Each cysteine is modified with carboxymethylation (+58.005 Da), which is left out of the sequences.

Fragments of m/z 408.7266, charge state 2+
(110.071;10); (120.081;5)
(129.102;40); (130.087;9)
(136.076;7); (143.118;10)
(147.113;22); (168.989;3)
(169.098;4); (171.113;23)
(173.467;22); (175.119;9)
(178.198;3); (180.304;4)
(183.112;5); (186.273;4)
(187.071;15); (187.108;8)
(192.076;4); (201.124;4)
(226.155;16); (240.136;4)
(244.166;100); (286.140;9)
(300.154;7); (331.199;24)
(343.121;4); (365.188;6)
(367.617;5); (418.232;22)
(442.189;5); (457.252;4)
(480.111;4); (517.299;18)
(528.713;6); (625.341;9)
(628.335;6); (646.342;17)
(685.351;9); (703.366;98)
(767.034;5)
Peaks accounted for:
129.102  y1-H2O+
130.087  y1-NH3+
143.118  a2+
147.113  y1+
169.098  VS-H2O internal
171.113  b2+
187.071  GE internal
187.108  VS internal
226.155  y2-H2O+
244.166  y2+
286.140  GEV internal
300.154  b3+
331.199  y3+
418.232  y4+
517.299  y5+
628.335  y6-H2O+
646.342  y6+
685.351  y7-H2O+
703.366  y7+
Shortlist: {"IGEVSSPK": "near certain"}
PTMs: none; Formula: C35H61N9O13; Precursor mass error: -0.3 ppm; Share of listed intensity explained: 78%; Bond coverage: 7 of 7; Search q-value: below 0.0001; Protein match: Replication factor C subunit 1 (RFC1, P35251); Protein positions: 307-314; Order not shown by the fragments: none

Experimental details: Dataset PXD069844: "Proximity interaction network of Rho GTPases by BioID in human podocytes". Species of origin: Homo sapiens. Experimental condition: material: immortalized podocytes, streptavidin pulldown. Protein cleavage by trypsin. Mass spectrometer: Orbitrap Fusion.